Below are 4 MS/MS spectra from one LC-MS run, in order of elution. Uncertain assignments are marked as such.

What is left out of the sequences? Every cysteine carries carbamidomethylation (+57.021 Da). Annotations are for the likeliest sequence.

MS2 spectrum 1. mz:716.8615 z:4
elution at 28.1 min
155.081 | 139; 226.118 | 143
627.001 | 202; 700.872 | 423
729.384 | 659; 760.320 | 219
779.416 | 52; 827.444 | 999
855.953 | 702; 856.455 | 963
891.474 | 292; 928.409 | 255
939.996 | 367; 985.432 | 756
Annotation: no assignments
Ranking: not identified
Neutral mass: 2863.417 Da

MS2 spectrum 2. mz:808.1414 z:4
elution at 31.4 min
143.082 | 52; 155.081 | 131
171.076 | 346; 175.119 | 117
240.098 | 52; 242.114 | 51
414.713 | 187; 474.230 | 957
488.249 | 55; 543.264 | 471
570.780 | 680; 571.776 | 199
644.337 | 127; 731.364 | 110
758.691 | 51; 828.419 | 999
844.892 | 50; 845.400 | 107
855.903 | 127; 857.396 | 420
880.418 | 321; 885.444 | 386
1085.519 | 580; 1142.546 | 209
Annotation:
m/z 175.119: y1
m/z 474.230: y4
m/z 644.337: y6
m/z 731.364: y7
m/z 828.419: y8
m/z 414.713: y8++
m/z 885.444: y9
m/z 1085.519: y11
m/z 543.264: y11++
m/z 1142.546: y12
m/z 571.776: y12++
m/z 155.081: b2
m/z 242.114: b3
m/z 844.892: b19++
m/z 880.418: b20++
m/z 143.082: P(ox)G-CO internal
m/z 171.076: P(ox)G internal
Ranking:
1. GPSGPP(ox)GPDGNKGEP(ox)GVVGAVGTAGP(ox)SGPSGLP(ox)GER (25%)
Neutral mass: 3228.536 Da

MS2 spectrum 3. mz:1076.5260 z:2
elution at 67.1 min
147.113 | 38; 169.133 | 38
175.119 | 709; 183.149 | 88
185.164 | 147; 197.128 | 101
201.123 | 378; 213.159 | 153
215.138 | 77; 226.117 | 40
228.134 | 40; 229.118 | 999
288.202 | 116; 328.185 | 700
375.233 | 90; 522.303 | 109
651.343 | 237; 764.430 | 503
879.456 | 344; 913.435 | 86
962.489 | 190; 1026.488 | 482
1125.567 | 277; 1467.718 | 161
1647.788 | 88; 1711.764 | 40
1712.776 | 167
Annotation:
m/z 175.119: y1
m/z 288.202: y2
m/z 375.233: y3
m/z 522.303: y4
m/z 651.343: y5
m/z 764.430: y6
m/z 879.456: y7
m/z 1026.488: y8
m/z 1125.567: y9
m/z 1467.718: y12
m/z 1711.764: y14
m/z 229.118: b2
m/z 328.185: b3
m/z 962.489: y8-CH4SO
m/z 1647.788: y14-CH4SO
m/z 201.123: a2
m/z 185.164: VL-CO internal
m/z 213.159: VL internal
Ranking:
1. VEVLDENN(deam)LVM(ox)N(deam)LEFSIR (50%)
2. VEVLDEN(deam)NLVM(ox)N(deam)LEFSIR (45%)
Same sequence; the site is what is uncertain.
From protein: Secreted phosphoprotein 24 (SPP2, Q13103)
Neutral mass: 2151.037 Da

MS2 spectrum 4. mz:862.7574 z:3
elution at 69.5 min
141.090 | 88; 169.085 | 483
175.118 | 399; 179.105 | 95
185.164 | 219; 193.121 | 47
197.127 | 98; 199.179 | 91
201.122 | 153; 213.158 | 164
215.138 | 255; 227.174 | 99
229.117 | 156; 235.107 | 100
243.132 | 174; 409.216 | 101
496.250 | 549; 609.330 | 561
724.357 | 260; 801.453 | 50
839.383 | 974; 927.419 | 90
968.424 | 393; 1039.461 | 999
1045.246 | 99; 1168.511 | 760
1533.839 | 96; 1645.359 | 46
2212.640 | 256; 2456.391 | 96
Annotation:
m/z 175.118: y1
m/z 409.216: y3
m/z 496.250: y4
m/z 609.330: y5
m/z 724.357: y6
m/z 839.383: y7
m/z 968.424: y8
m/z 1039.461: y9
m/z 1168.511: y10
m/z 213.158: b2
m/z 185.164: a2
m/z 197.127: LT-H2O internal
m/z 201.122: SI internal
m/z 215.138: LT internal
m/z 229.117: DL internal
m/z 235.107: SF internal
m/z 243.132: IQ(deam) internal
Ranking:
1. VLTQIGTSIQ(deam)DFIEAEDDLSSFR at M+1 (45%)
2. VLTQ(deam)IGTSIQDFIEAEDDLSSFR at M+1 (40%)
From protein: Periostin (POSTN, Q15063)
Neutral mass: 2585.250 Da (M+1 peak)

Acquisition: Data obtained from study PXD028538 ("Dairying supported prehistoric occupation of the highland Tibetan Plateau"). In terms of species, the sample is from Homo sapiens. Paleoproteomic study of ancient dental calculus from 40 individuals at archaeological sites across the interior Tibetan Plateau, spanning the late Neolithic to the Imperial period, to trace the onset of dairy consumption. Individuals were grouped by whether they came from arable or non-arable (high-altitude steppe) regions. Extraction blanks and ancient sheep bone positive controls were processed with each of five extraction batches. The peptides come from proteins digested with trypsin. Run on Q Exactive.